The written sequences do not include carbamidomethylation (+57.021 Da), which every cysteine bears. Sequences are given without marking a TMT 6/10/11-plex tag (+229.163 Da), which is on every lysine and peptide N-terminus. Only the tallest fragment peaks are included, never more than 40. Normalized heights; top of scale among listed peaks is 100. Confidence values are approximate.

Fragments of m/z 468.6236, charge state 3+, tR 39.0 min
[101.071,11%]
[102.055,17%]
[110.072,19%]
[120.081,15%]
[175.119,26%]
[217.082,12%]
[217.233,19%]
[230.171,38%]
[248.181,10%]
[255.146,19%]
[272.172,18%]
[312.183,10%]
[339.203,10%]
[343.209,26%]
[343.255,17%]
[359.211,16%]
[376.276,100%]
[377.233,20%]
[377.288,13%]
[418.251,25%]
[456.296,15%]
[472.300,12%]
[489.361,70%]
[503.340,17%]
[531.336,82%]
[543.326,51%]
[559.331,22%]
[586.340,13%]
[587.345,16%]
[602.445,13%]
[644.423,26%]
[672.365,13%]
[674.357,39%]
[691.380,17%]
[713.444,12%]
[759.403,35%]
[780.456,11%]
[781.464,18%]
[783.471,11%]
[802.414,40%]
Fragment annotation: y(1) = 376.28, a(3) = 531.34, y(2) = 489.36, b(5) = 802.41, b(4) = 674.36, whole tag = 230.17, b(3) = 559.33, b(1) = 343.26, y(3) = 602.45, immonium Q = 101.07
Rank 1: LTDDQLIK (0.99)
Molecular formula: C57[13C]8H112N12[15N]2O19
Calculated mass: 1402.8437 Da
Error: +3.7 ppm
Intensity explained: 44%
Cleavages seen: 6 of 7
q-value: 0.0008
Residues whose order the peaks leave open: T2-D3

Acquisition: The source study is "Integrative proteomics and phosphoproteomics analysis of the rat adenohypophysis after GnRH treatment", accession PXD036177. Origin (species): Rattus norvegicus. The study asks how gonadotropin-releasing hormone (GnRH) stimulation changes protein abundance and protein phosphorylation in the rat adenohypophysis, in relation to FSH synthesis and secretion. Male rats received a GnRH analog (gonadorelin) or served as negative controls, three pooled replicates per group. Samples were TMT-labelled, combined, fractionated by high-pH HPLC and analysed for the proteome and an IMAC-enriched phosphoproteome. Conditions of this sample: material: adenohypophysis; multiplexed conditions: negative control and GnRH (gonadorelin) treated. The digestion used trypsin. MS instrument: Q Exactive HF | fragmentation: HCD.